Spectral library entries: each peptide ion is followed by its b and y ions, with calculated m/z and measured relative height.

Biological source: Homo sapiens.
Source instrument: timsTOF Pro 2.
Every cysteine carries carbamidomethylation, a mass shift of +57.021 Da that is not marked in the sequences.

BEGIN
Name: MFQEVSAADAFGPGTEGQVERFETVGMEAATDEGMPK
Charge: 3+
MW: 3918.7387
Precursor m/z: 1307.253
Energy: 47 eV
# mass/charge	intensity	assignment
407.175	840	b3
635.286	365	b5
722.318	888	b6
979.419	174	b9
999.451	444	y18++
1104.505	666	b21++
1179.502	999	y11
1293.084	159	b24++
1362.118	539	y26++
1435.652	539	y27++
1436.640	333	y14
END

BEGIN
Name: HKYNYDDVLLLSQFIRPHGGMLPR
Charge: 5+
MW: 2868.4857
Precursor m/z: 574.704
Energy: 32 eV
# mass/charge	intensity	assignment
272.172	628	y2
516.296	999	y4
518.230	692	b8++
567.322	500	y10++
630.339	589	y6
640.856	295	y11++
748.401	922	y13++
804.943	320	y14++
821.358	410	b6
864.451	628	y8
END

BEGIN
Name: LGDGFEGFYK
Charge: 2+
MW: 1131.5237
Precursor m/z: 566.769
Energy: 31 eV
# mass/charge	intensity	assignment
286.140	297	b3
310.176	999	y2
457.245	333	y3
514.266	488	y4
643.309	773	y5
790.377	297	y6
847.398	714	y7
962.425	416	y8
1019.447	892	y9
END

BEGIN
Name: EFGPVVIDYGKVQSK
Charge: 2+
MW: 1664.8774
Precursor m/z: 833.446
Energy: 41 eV
# mass/charge	intensity	assignment
362.203	133	y3
431.193	959	b4
461.272	333	y4
530.261	466	b5
809.452	133	y7
1037.563	613	y9
1136.631	999	y10
1235.699	453	y11
END

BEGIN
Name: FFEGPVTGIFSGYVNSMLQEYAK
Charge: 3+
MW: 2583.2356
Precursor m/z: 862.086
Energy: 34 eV
# mass/charge	intensity	assignment
295.144	904	b2
381.213	380	y3
424.187	143	b3
481.208	131	b4
510.256	500	y4
542.261	999	y9++
591.795	749	y10++
638.314	119	y5
673.326	761	y11++
677.329	131	b6
751.398	262	y6
778.377	392	b7
835.398	606	b8
882.439	155	y7
948.483	119	b9
969.471	392	y8
1052.525	333	y19++
1083.514	951	y9
1182.582	380	y10
1182.583	143	b11
1239.604	452	b12
1345.646	416	y11
1402.667	345	y12
1402.668	500	b13
1501.736	476	b14
END

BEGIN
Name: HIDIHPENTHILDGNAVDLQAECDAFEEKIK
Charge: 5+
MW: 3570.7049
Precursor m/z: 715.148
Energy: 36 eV
# mass/charge	intensity	assignment
366.177	223	b3
388.292	267	y3
421.711	197	b7++
432.745	57	y7++
478.733	92	b8++
479.261	263	b4
490.258	48	y8++
517.334	136	y4
529.257	136	b9++
570.274	447	y9++
597.786	999	b10++
616.320	736	b5
634.795	259	y10++
646.377	57	y5
654.328	215	b11++
710.870	359	b12++
768.384	88	b13++
793.445	101	y6
796.894	197	b14++
848.398	57	y14++
853.916	96	b15++
864.483	162	y7
889.434	276	b16++
933.451	320	y16++
938.969	140	b17++
979.509	48	y8
990.473	149	y17++
996.482	464	b18++
1053.024	118	b19++
1057.506	48	b9
1139.540	101	y9
1152.572	206	b21++
1194.565	44	b10
1268.583	311	y10
1339.620	53	y11
1535.760	48	b13
1580.762	96	y13
END

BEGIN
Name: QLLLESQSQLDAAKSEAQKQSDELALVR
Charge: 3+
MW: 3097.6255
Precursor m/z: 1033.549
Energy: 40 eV
# mass/charge	intensity	assignment
242.150	326	b2
468.318	306	b4
597.361	785	b5
679.375	979	y12++
700.435	102	y6
851.460	275	y15++
1027.542	112	b9
1036.553	387	y19++
1158.648	347	y10
1251.643	816	y23++
1316.165	540	y24++
1372.707	999	y25++
END

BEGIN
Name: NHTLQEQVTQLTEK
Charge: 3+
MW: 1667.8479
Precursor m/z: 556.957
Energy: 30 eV
# mass/charge	intensity	assignment
252.109	699	b2
353.157	592	b3
360.200	999	y6++
362.175	689	b6++
377.203	204	y3
426.204	708	b7++
466.241	757	b4
490.287	882	y4
590.291	223	b10++
594.299	388	b5
602.314	640	y10++
618.346	466	y5
658.856	213	y11++
719.393	621	y6
723.342	291	b6
818.462	572	y7
851.401	242	b7
1075.563	562	y9
END

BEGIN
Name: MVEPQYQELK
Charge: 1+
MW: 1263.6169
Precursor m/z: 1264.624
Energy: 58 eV
# mass/charge	intensity	assignment
360.159	396	b3
517.298	465	y4
585.270	672	b5
680.361	775	y5
748.333	723	b6
905.473	999	y7
1005.435	362	b8
1034.515	431	y8
1118.519	844	b9
END

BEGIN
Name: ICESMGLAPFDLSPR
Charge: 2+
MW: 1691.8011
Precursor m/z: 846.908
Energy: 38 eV
# mass/charge	intensity	assignment
472.288	390	y4
490.197	172	b4
587.315	734	y5
678.259	780	b6
734.383	593	y6
831.436	671	y7
862.380	671	b8
902.473	999	y8
1015.557	562	y9
1072.579	780	y10
1106.501	749	b10
1290.651	749	y12
1419.694	156	y13
1421.644	484	b13
END

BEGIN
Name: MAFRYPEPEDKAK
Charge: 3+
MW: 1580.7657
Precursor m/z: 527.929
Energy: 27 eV
# mass/charge	intensity	assignment
344.187	318	y6++
346.245	201	y3
383.689	525	b6++
461.272	428	y4
506.254	78	b4
590.314	156	y5
616.817	188	y10++
669.318	156	b5
687.367	311	y6
690.351	999	y11++
725.870	448	y12++
816.410	305	y7
895.413	318	b7
1236.535	71	b10
END